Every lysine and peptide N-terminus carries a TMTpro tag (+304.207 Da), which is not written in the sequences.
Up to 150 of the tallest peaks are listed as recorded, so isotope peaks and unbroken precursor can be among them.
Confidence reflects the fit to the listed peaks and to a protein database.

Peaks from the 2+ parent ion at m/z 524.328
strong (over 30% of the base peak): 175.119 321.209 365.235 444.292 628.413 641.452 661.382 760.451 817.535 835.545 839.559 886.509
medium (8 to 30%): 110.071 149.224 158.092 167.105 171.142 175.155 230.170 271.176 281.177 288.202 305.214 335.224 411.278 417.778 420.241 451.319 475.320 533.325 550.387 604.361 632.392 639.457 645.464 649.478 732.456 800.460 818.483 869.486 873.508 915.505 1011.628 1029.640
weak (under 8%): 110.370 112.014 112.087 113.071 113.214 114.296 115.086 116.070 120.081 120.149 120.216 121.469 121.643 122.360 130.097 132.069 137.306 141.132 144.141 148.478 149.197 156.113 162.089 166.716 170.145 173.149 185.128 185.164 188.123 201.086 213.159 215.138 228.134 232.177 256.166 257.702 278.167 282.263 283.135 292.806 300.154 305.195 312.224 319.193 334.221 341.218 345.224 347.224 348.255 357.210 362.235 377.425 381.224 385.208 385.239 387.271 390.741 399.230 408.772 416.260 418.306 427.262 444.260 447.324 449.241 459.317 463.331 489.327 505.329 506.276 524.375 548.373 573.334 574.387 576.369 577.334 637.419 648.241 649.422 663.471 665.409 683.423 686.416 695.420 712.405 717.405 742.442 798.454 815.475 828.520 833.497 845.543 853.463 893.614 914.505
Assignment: GLEGVIR (99%)
Mods: only the fixed ones | Calculated monoisotopic mass: 1046.6409 Da | Backbone bonds with an ion: 6 of 6 | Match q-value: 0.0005 | Protein's organism: Mus musculus | Measured neutral mass: 1046.641 Da | Order taken from the database: none
Peak identities: y1 = 175.119, b5 = 760.451, b4 = 661.382, y4 = 444.292, y2-NH3 = 271.176, y1-NH3 = 158.092, a5 = 732.456, y2 = 288.202, b3 = 604.361, tag ion = 305.214, b2 = 475.320, b1 = 362.235, R-NH3 immonium = 112.087, a3 = 576.369, int LEG = 300.154, y3 = 387.271, y6 = 686.416, y5 = 573.334, y5-H2O²⁺ = 278.167, b5-H2O = 742.442, a2 = 447.324, y4-NH3 = 427.262

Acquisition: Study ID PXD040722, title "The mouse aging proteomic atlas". The origin of the sample is Mus musculus. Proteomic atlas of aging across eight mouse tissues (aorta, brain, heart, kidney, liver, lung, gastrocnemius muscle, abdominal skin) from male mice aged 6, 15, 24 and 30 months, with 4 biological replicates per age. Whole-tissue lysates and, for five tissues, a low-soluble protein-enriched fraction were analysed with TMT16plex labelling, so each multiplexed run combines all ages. Experimental condition: strain: C57BL/6J; genotype: wild type; mixed in run: ages 6, 15, 24 and 30 months. Proteins were proteolysed with trypsin. The mass spectrometer was Orbitrap Fusion Lumos.